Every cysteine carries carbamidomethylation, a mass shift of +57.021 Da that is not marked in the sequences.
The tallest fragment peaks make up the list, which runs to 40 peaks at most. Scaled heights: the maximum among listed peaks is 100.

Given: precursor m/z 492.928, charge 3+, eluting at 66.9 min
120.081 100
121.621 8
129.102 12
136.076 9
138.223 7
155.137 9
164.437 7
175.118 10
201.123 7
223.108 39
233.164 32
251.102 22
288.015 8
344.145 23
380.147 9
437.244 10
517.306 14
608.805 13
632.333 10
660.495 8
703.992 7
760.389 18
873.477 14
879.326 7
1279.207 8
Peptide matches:
* FLDDILQDVRDK (prob. 0.90)
PTMs: none
Protein match: arginine--tRNA ligase (ASPBRDRAFT_26772, A0A1L9UXA7)
Residues: 457-468
Protein's organism: Aspergillus brasiliensis
Observed mass: 1475.762 Da
Identified fragments: 120.081: imm. F, 129.102: y1-H2O, 233.164: a2, 344.145: int. LDD, 437.244: y7²⁺, 517.306: y4, 608.805: y10²⁺, 632.333: y5, 760.389: y6, 873.477: y7

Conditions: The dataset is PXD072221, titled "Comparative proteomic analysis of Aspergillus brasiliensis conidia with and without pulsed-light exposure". Sample from Aspergillus brasiliensis CBS 101740. Sample conditions: strain: CBS 101740; material: conidia; treatment: untreated control; dose: 0 J/cm2. Proteolysis: trypsin. Instrument: Q Exactive HF.